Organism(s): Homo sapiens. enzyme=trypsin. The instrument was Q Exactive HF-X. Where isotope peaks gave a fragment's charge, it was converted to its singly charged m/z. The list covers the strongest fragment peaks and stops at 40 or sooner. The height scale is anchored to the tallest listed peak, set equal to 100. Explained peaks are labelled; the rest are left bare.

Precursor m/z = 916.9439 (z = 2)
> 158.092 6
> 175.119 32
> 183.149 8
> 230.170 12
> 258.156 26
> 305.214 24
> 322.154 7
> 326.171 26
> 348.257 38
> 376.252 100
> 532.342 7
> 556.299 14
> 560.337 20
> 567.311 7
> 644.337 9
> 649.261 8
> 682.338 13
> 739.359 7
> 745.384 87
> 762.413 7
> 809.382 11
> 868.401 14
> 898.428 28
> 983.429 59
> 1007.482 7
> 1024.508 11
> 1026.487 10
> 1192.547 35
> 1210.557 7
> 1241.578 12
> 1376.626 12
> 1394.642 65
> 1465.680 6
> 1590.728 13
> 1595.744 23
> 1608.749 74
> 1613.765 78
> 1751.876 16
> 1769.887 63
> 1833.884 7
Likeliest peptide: not identified
Precursor neutral mass: 1831.873 Da